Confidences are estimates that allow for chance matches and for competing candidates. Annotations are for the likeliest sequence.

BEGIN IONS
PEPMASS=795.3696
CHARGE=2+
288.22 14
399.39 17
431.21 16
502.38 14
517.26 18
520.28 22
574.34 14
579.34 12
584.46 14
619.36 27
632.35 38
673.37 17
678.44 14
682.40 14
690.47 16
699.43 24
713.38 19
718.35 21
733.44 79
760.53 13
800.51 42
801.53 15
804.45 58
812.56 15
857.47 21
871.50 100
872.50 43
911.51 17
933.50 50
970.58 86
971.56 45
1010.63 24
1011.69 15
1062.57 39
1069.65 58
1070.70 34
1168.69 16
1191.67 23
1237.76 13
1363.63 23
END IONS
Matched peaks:
y6	733.44
y7	804.45
y8	933.50
y9	1062.57
y5	632.35
y10	1191.67
y11	1363.63
b7	857.47
y4	517.26
y11-H2O++	673.37
b3	399.39
y2	288.22
y11++	682.40
Top candidate: LLD(+57.02)EEEATDNDLR
Estimated probability: 80%
Close rivals: LLDE(+57.02)EEATDNDLR [10%]
The peaks do not settle the modification site.

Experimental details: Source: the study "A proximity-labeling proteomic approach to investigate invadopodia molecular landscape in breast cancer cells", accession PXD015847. This sample is of Homo sapiens origin. Conditions of this sample: strain: MDA-MB-231; material: cells; extract: avidin pulldown of biotinylated proteins. Proteolysis: trypsin. Instrument | LTQ Orbitrap Velos. Expect fragment mass errors of up to 0.5 m/z.